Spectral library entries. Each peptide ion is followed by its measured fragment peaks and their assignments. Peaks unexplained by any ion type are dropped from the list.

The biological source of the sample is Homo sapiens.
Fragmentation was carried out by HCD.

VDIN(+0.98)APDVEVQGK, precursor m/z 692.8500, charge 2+
BEGIN PEAKS
101.07;59 imm(Q)
129.10;238 y1-H2O
130.09;132 y1-NH3
147.11;225 y1
169.10;67 AP internal
187.07;85 N(+0.98)A internal
187.11;208 a2
201.13;311 DI-CO internal
204.13;148 y2
213.09;68 PD internal
215.10;368 b2
229.12;373 DI internal
300.16;128 IN(+0.98)A internal
312.15;45 PDV internal
332.19;179 y3
344.14;191 DIN(+0.98) internal
415.18;162 DIN(+0.98)A internal
431.26;188 y4
436.23;79 y8++
441.20;211 PDVE internal
443.21;85 b4
514.25;66 b5
540.26;53 PDVEV internal
560.30;77 y5
668.33;67 PDVEVQ internal
774.40;46 y7
871.46;999 y8
942.49;306 y9
1057.51;399 y10
END PEAKS
Match confidence: very strong

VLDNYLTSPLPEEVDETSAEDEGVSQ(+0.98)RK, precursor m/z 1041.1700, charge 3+
BEGIN PEAKS
136.08;148 imm(Y)
183.15;90 PL-CO internal
185.17;317 a2
211.15;97 PL internal
213.16;241 b2
227.10;85 PE internal
230.08;227 DN internal
250.12;83 NY-CO internal
278.11;99 NY internal
303.21;84 y2
328.19;122 b3
343.16;114 LDN internal
356.15;133 PEE internal
391.20;104 NYL internal
393.14;250 DNY internal
442.23;129 b4
455.22;77 PEEV internal
506.23;213 LDNY internal
519.29;81 y4
560.27;184 y10++
577.30;162 a5
588.26;144 b5-NH3
605.29;306 b5
675.39;111 y6
701.35;82 b6-NH3
718.38;92 b6
802.41;79 b7-NH3
804.43;156 y7
919.45;84 y8
994.44;66 y18-H2O++
1003.45;886 y18++
1048.49;69 y9
1059.99;73 y19++
1108.52;999 y20++
1152.04;662 y21++
1194.07;85 y22-NH3++
1202.56;789 y22++
1206.57;108 y11
1250.08;66 y23-H2O++
1259.11;523 y23++
1307.61;109 y12
1340.63;121 y24++
1436.66;120 y13
1455.17;105 y26++
1551.68;100 y14
2005.90;172 y18
END PEAKS
Match confidence: strong